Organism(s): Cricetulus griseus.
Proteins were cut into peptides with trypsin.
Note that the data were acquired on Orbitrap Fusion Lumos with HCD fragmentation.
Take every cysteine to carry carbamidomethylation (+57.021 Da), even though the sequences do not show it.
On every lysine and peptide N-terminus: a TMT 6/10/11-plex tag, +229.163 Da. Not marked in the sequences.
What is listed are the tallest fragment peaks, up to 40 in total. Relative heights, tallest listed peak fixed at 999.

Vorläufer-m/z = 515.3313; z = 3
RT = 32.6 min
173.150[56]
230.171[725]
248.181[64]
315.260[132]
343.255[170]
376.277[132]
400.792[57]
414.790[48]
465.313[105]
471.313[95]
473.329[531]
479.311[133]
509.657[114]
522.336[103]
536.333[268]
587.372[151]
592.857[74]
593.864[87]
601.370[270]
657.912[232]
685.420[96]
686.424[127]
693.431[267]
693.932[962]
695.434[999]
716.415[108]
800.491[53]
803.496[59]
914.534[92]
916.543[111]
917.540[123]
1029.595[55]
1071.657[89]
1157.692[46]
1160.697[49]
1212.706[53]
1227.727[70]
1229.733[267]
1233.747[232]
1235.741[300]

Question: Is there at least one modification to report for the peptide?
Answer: No, none to report.

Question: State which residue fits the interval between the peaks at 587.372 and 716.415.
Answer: That is a gap of 129.043, so it matches glutamate (E) (residue mass 129.043).

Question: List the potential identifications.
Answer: IQKENPK - 99%

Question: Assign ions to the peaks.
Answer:
| m/z | ion |
|---|---|
| 230.171 | tag ion |
| 473.329 | y2 |
| 601.370 | y6^2 |
| 536.333 | b5^2 |
| 343.255 | b1 |
| 587.372 | y3 |
| 479.311 | b4^2 |
| 315.260 | a1 |
| 376.277 | y1 |
| 509.657 | precursor-NH3^3 |
| 716.415 | y4 |
| 471.313 | b2 |
| 1071.657 | b5 |
| 592.857 | y6-NH3^2 |
| 414.790 | b3^2 |